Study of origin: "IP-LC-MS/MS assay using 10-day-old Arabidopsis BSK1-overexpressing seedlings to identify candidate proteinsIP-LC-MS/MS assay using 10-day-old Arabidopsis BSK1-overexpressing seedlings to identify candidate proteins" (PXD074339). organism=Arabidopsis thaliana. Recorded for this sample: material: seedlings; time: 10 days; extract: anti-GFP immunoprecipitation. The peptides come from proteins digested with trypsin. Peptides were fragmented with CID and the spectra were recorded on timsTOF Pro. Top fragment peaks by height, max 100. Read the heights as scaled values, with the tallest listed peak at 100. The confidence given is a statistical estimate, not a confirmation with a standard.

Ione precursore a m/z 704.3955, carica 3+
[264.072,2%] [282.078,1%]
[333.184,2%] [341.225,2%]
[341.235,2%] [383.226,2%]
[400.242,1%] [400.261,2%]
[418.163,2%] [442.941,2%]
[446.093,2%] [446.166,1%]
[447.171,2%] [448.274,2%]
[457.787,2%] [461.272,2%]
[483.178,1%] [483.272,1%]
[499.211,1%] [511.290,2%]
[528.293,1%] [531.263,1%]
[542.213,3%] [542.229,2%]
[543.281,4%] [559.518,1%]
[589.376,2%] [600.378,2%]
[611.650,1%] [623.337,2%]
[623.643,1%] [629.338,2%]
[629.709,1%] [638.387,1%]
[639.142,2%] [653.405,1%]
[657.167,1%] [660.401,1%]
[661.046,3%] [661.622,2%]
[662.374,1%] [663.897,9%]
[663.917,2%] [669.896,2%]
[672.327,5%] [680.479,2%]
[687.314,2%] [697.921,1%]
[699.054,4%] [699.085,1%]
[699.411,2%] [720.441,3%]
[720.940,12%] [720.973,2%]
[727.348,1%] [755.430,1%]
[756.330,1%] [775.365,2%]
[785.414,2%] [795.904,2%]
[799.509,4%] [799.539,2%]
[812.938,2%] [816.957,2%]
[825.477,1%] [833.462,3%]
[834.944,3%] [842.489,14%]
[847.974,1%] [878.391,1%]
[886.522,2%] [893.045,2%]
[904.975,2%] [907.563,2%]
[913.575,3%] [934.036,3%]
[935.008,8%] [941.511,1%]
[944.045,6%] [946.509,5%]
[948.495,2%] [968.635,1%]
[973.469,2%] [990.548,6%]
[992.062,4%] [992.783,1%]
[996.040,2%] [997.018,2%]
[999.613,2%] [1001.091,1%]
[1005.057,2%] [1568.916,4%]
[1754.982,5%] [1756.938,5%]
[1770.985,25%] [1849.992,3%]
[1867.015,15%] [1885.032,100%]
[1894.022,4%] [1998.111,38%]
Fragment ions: 333.184 is y3 +DAK; 461.272 is y4 +K; 589.376 is y5 +K; 799.509 is y7 +PI; 400.261 is y7²⁺; 663.897 is y12²⁺; 720.441 is y13²⁺ +I; 1568.916 is y14 +E; 842.489 is y15²⁺ +D; 1770.985 is y16 +S; 1885.032 is y17 +N; 1998.111 is y18 +I; 341.225 is b3 +IIN; 543.281 is b5 +SD; 672.327 is b6 +E; 785.414 is b7 +I; 1894.022 is b17; 448.274 is y8-H2O²⁺; 833.462 is y15-H2O²⁺; 1867.015 is y17-H2O; 990.548 is y18-H2O²⁺; 816.957 is b15-H2O²⁺; 653.405 is internal-PIKKDA
Candidate: IINSDEIQSVVNPIKKDAK (0.99)
Modified residues: none; Matched intensity: 61%; Observed mass: 2110.165 Da